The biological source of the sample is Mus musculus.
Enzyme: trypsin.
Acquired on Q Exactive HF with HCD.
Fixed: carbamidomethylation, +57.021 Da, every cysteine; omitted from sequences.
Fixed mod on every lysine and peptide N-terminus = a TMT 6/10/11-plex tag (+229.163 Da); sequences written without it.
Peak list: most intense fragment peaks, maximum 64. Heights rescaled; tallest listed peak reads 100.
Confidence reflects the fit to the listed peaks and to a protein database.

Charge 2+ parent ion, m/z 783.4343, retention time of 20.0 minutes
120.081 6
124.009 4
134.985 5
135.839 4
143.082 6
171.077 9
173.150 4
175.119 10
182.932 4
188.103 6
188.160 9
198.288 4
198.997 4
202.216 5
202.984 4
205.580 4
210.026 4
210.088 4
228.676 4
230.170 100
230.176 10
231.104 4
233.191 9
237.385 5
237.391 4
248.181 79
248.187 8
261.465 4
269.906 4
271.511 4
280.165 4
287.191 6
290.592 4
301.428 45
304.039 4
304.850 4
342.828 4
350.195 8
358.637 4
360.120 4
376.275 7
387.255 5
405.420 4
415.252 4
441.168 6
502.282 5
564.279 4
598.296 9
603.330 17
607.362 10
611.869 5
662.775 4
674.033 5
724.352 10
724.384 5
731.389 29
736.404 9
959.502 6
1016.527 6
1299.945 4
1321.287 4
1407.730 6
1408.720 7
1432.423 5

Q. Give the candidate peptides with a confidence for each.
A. GQSTQVEGSSK
Estimated confidence: very high

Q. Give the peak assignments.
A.
intact tag 230.170
b5 731.389
b4 603.330
y4 607.362
y5 736.404
y1 376.275
b7 959.502
b8 1016.527
b1 287.191
a2 387.255
b3 502.282
b2 415.252